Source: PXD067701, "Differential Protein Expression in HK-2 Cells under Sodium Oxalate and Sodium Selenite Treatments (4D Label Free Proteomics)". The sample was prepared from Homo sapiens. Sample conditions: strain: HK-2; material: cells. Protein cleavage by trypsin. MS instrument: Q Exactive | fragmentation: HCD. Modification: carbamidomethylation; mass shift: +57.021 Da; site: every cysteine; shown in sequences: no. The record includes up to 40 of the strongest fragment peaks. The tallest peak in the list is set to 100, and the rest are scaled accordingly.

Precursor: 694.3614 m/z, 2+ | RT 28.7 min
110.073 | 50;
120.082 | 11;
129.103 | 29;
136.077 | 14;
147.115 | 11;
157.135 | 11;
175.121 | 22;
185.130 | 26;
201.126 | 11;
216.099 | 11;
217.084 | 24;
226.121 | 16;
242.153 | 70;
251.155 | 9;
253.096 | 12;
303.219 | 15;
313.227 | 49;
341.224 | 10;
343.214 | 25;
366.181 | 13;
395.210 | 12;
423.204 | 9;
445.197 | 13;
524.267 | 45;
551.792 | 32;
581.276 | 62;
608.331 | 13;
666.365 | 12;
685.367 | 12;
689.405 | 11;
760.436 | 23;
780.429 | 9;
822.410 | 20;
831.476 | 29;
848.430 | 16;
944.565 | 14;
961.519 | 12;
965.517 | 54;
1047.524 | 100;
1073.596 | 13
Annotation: 175.121 is y1, 343.214 is y3, 685.367 is y6, 848.430 is y7, 961.519 is y8, 136.077 is Imm-Y
Likeliest peptide: NPSQIYNIDPAR
Posterior probability: 0.80